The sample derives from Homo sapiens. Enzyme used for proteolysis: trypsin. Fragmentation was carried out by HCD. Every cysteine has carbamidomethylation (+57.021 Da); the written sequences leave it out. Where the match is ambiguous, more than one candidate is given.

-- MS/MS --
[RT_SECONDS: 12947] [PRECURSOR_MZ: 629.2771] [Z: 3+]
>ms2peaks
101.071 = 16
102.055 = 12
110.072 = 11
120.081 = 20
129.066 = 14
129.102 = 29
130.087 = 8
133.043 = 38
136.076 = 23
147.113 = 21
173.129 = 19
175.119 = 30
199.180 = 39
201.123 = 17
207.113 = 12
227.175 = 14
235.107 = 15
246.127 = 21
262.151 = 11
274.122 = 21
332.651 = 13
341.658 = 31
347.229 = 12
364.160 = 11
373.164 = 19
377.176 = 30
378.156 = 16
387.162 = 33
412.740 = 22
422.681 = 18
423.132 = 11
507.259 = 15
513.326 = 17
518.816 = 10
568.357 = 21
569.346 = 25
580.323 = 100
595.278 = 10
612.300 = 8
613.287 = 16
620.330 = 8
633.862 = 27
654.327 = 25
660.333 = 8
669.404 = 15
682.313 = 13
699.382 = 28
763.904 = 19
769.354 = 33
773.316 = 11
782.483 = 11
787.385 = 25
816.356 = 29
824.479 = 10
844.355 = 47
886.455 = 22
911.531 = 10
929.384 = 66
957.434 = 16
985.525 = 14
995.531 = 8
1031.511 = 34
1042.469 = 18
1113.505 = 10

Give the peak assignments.
m/z 147.113: y1 +K
m/z 347.229: y3 +SL
m/z 507.259: y4 +C
m/z 654.327: y5 +F
m/z 769.354: y6 +D
m/z 929.384: y7 +C
m/z 1042.469: y8 +L
m/z 1113.505: y9 +A
m/z 613.287: b5
m/z 773.316: b6 +C
m/z 387.162: b6^2+
m/z 844.355: b7 +A
m/z 422.681: b7^2+
m/z 957.434: b8 +L
m/z 129.102: y1-H2O
m/z 130.087: y1-NH3
m/z 595.278: b5-H2O
m/z 378.156: b6-H2O^2+
m/z 816.356: a7
m/z 423.132: internal-CDF
m/z 110.072: Imm-H
m/z 120.081: Imm-F
m/z 133.043: Imm-C(cam)

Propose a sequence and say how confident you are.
{"RHMSTCALCDFCSLK": "99%"}

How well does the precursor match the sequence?
The expected m/z is 629.2774, making the error -0.4 ppm.

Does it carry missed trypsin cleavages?
1, namely after R1.

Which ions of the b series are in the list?
b5, b6, b7 and b8.

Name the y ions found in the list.
y1, y3, y4, y5, y6, y7, y8 and y9.